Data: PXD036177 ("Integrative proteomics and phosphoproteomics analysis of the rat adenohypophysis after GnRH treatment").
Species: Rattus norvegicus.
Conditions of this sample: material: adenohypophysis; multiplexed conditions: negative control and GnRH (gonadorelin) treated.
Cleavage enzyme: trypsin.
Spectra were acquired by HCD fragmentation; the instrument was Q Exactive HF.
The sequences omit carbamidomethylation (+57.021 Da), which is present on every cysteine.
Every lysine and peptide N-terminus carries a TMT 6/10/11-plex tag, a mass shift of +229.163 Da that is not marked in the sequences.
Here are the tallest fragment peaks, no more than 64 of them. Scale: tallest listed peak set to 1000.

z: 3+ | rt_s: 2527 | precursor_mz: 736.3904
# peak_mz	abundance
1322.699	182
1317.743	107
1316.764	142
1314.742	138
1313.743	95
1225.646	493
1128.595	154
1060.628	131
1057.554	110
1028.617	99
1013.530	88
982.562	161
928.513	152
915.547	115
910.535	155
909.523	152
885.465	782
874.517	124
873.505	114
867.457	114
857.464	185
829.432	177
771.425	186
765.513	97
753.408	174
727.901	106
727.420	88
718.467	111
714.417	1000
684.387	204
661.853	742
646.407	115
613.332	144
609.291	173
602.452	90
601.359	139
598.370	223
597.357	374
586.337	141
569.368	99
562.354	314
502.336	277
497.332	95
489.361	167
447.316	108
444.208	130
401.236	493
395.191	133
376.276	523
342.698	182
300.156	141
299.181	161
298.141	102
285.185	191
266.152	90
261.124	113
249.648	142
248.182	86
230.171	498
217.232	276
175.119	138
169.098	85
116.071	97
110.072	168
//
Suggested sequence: GNPVSSNPPAEVDPDTILR (high)
PTMs: only the fixed ones; Elemental formula: C92[13C]4H156N25[15N]O33; Calculated monoisotopic mass: 2206.1433 Da; Share of listed intensity explained: 54%
Fragment annotation: 169.098 int. PA, 175.119 y1, 230.171 whole tag, 266.152 int. PPA, 298.141 int. PAE, 300.156 int. AEV, 395.191 int. PPAE, 401.236 b2, 502.336 y4, 597.357 b4, 609.291 int. PPAEVD, 613.332 y11^2+, 661.853 y12^2+, 684.387 b5, 714.417 y6, 753.408 b6-H2O, 771.425 b6, 867.457 b7-H2O, 885.465 b7, 928.513 y8, 1057.554 y9, 1128.595 y10, 1225.646 y11, 1322.699 y12